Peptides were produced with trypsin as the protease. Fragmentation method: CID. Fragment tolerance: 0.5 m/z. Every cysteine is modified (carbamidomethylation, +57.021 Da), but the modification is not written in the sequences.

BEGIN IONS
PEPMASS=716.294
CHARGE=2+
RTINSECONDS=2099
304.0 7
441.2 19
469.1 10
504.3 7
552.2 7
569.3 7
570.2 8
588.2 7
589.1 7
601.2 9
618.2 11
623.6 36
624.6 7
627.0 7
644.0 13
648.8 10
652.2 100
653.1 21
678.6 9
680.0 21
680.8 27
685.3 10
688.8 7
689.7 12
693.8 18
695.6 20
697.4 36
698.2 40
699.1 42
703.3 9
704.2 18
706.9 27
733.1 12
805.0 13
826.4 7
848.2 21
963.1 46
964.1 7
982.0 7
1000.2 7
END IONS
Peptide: AGGPWDDDNAEER 99%
Theoretical neutral mass: 1430.5699 Da; Matched intensity: 55%
Fragment assignments: 304.0 y2 | 504.3 y4 | 618.2 y5 | 733.1 y6 | 848.2 y7 | 963.1 y8 | 623.6 y10²⁺ | 652.2 y11²⁺ | 680.8 y12²⁺ | 469.1 b5 | 699.1 b7 | 601.2 y5-NH3 | 982.0 b10-NH3 | 441.2 a5 | 706.9 prec-H2O²⁺ | 964.1 y8 iso1